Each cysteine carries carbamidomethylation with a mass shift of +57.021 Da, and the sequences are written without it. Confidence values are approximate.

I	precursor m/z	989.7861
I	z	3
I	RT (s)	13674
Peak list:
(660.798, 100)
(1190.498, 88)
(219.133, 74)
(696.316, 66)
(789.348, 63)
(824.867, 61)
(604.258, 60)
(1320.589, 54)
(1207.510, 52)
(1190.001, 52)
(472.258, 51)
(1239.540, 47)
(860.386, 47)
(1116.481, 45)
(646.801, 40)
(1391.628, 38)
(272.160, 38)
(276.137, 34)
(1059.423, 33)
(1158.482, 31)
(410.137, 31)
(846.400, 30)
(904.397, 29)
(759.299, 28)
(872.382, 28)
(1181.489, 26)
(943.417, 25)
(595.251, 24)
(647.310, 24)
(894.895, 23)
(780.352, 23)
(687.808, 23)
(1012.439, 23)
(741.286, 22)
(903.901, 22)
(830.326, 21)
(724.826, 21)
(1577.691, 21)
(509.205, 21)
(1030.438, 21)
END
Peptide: KM(+15.99)PVTTGDCSNIAGEAASYFDM(+15.99)VISAIS [99%]
PTMs: oxidation on M2 and oxidation on M22 | Monoisotopic mass: 2966.3348 Da | Precursor error: +0.6 ppm | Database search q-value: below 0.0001
Fragment annotation:
| m/z | ion |
|---|---|
| 219.13 | y2 |
| 272.16 | y3-H2O |
| 276.14 | b2 |
| 410.14 | int(FDM(+15.99)) |
| 472.26 | b4 |
| 509.21 | int(FDM(+15.99)V) |
| 595.25 | b11-H2O^2 |
| 604.26 | b11^2 |
| 660.80 | b12^2 |
| 687.81 | b13-NH3^2 |
| 696.32 | b13^2 |
| 724.83 | b14^2 |
| 789.35 | b15^2 |
| 824.87 | b16^2 |
| 846.40 | b8 |
| 860.39 | b17^2 |
| 894.90 | b18-H2O^2 |
| 903.90 | b18^2 |
| 904.40 | b18^2 M+1 |
| 1116.48 | b21^2 |
| 1181.49 | b22-NH3^2 |
| 1190.00 | b22^2 |
| 1190.50 | b22^2 M+1 |
| 1207.51 | b11 |
| 1239.54 | b23^2 |
| 1320.59 | b12 |
| 1391.63 | b13 |
| 1577.69 | b15 |

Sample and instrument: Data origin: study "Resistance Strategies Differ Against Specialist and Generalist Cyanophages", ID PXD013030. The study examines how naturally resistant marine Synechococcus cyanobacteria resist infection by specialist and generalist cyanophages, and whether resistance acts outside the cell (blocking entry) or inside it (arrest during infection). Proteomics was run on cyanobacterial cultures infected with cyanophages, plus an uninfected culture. Enzyme: trypsin. Spectra from Q Exactive, fragmentation method HCD.